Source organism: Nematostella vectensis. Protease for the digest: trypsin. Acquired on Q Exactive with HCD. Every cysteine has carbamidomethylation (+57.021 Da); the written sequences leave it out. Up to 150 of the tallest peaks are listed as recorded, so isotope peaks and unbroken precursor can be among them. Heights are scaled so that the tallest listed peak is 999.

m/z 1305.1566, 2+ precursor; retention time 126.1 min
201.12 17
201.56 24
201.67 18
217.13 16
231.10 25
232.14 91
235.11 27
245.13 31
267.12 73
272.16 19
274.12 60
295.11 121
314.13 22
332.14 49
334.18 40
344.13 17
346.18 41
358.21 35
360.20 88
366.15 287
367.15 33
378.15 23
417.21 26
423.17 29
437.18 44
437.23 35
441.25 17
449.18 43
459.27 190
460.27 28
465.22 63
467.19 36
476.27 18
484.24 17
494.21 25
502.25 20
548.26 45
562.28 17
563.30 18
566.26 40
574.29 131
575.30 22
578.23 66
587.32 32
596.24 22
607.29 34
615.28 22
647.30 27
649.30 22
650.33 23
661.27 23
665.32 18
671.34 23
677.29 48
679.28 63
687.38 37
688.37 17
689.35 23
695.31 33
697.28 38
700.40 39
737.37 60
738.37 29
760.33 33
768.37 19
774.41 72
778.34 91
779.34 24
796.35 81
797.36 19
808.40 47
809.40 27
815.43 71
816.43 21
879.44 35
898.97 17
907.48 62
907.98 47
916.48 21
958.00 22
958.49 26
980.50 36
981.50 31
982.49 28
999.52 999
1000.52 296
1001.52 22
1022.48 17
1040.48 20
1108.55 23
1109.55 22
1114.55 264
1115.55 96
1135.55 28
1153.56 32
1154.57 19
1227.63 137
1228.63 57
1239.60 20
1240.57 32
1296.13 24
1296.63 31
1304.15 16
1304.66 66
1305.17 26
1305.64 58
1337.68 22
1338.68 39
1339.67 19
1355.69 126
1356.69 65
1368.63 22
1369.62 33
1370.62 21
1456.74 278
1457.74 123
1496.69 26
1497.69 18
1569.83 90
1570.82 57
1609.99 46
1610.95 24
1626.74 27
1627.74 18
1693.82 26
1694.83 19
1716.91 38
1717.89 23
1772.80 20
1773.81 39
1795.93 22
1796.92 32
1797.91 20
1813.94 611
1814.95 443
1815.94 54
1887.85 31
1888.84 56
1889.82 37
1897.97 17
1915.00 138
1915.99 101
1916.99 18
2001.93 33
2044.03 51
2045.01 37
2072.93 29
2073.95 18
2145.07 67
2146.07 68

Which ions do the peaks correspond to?
ion	m/z
y2	232.14
y3	360.20
y4	459.27
y5	574.29
y6	687.38
y7	774.41
y9	999.52
y10	1114.55
y11	1227.63
y12	1355.69
y13	1456.74
y14	1569.83
y16	1813.94
y16²⁺	907.48
y17	1915.00
y17²⁺	958.00
y18	2044.03
y19	2145.07
b2	295.11
b3	366.15
b4	465.22
b5	566.26
b6	695.31
b7	796.35
b9	1040.48
b10	1153.56
y12-H2O	1337.68
y16-H2O	1795.93
y16-NH3	1796.92
y17-NH3	1897.97
b5-H2O	548.26
b6-H2O	677.29
b7-H2O	778.34
b10-H2O	1135.55
a2	267.12
internal VT	201.12
internal PF-CO	217.13
internal TE	231.10
internal YA	235.11
internal PF	245.13
internal AVT	272.16
internal TET-H2O	314.13
internal TET	332.14
internal YAV	334.18
internal TPF	346.18
internal PFL	358.21
internal PFLTQ	587.32
internal PFLTQI	700.40
b3 iso1	367.15
y4 iso1	460.27
y5 iso1	575.30
b7-H2O iso1	779.34
y16²⁺ iso1	907.98
y17²⁺ iso1	958.49
y9 iso1	1000.52
y9 iso2	1001.52
y10 iso1	1115.55
b10 iso1	1154.57
y11 iso1	1228.63
y12 iso1	1356.69
y13 iso1	1457.74
y14 iso1	1570.82
y16-NH3 iso1	1797.91
y16 iso1	1814.95
y16 iso2	1815.94
y17 iso1	1915.99
y17 iso2	1916.99
y19 iso1	2146.07

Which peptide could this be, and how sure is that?
MYAVTETPFLTQIDPQSLDVQGR (90%)
Looks chimeric with: LCYVALDFEQEMETAASSSSLEK/2 at m/z 1304.60, with b2 274.12, b3 437.18, y4 476.27, b5 607.29, y7 737.37, y8 808.40, y9 879.44, y12 1240.57, y19 2072.93